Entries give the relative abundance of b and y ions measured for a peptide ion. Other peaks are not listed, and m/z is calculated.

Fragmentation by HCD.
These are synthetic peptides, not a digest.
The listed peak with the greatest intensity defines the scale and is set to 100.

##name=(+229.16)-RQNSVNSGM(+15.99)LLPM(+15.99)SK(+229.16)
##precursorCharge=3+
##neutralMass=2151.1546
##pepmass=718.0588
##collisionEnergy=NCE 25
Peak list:
354.202,31 y4++
463.308,4 y2
610.306,15 b9++
666.848,38 b10++
707.396,65 y4
723.390,100 b11++
820.480,4 y5
1445.773,8 b11
END

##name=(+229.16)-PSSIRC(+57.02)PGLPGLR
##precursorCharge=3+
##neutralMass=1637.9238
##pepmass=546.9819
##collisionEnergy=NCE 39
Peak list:
175.119,100 y1
221.642,6 y4++
288.203,6 y2
355.221,8 y7++
385.740,27 b5++
414.255,9 b2
442.277,60 y4
465.755,10 b6++
501.287,53 b3
542.792,31 b8++
555.361,8 y5
569.829,4 y10++
599.334,30 b9++
612.383,20 y6
614.371,22 b4
647.861,8 b10++
656.861,7 y12++
676.371,27 b11++
709.436,81 y7
869.466,30 y8
END

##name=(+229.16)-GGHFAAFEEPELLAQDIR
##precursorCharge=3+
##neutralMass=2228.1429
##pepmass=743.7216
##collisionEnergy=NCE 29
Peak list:
175.119,7 y1
241.140,8 b3++
288.203,38 y2
314.674,31 b4++
350.192,75 b5++
385.711,100 b6++
403.230,5 y3
459.245,21 b7++
481.272,34 b3
523.766,36 b8++
527.798,18 y9++
531.289,7 y4
588.288,33 b9++
602.326,28 y5
628.340,13 b4
636.814,2 b10++
699.378,20 b5
701.335,10 b11++
715.410,21 y6
757.878,5 b12++
770.415,26 b6
828.494,20 y7
917.483,8 b7
957.536,11 y8
1046.526,11 b8
1054.589,90 y9
1175.568,23 b9
1183.632,18 y10
1312.674,13 y11
1459.743,7 y12
1530.780,5 y13
END

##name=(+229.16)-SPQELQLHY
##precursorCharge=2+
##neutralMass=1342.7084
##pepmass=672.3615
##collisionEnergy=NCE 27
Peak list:
182.081,3 y1
317.202,9 b1
319.140,54 y2
432.224,13 y3
560.283,4 y4
581.825,61 b8++
671.356,35 b4
673.367,7 y5
784.440,21 b5
912.499,68 b6
1025.583,100 b7
1027.521,8 y8
END

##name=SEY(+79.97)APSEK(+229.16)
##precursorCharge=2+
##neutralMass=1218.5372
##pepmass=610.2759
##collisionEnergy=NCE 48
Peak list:
217.082,100 b2
345.205,4 y4++
376.276,37 y1
460.112,35 b3
505.318,19 y2
592.350,38 y3
689.403,38 y4
760.440,5 y5
END

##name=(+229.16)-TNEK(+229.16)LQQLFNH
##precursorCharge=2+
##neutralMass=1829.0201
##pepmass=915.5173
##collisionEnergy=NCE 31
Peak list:
156.077,34 y1
270.120,22 y2
331.218,4 b1
417.188,19 y3
445.261,4 b2
530.272,10 y4
574.303,8 b3
586.856,8 b6++
650.885,32 b7++
707.427,52 b8++
780.961,44 b9++
837.983,100 b10++
931.561,5 b4
1044.645,8 b5
1172.704,10 b6
1256.731,5 y8
1300.763,11 b7
1413.847,11 b8
1560.915,7 b9
1674.958,8 b10
END